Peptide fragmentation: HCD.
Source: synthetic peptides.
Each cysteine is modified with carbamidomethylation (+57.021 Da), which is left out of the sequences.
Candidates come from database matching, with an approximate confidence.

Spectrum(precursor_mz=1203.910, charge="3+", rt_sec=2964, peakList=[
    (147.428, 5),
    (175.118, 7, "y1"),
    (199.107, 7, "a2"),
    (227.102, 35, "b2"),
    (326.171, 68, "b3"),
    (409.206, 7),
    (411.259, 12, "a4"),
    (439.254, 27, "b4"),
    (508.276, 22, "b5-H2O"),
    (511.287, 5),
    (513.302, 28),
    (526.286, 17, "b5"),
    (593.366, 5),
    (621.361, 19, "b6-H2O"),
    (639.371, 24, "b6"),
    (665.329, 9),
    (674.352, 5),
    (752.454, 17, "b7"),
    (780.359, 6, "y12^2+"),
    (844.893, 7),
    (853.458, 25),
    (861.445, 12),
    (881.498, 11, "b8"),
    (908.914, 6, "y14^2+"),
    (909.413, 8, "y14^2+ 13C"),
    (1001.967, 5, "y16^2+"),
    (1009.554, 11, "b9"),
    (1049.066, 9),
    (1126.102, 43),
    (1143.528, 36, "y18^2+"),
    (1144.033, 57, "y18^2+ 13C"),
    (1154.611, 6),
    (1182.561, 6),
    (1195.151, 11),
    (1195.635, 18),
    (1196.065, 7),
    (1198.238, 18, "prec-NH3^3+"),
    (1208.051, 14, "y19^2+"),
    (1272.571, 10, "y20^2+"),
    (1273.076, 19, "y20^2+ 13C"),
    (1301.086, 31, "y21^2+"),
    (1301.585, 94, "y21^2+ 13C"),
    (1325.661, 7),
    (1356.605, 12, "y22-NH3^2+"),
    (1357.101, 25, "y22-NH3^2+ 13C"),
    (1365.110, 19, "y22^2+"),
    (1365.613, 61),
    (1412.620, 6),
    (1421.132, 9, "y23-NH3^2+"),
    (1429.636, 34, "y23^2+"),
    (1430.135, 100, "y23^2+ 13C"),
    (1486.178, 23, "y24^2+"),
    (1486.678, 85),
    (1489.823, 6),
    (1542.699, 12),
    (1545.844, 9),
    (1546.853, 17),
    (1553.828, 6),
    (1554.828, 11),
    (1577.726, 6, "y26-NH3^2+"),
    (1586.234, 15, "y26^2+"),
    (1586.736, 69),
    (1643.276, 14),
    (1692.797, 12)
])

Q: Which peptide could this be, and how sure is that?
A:
1. PEVISLLEQGEEPWSVEQACPQRTCPEWVR, 0.99

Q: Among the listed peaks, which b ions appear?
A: b2, b3, b4, b5, b6, b7, b8 and b9.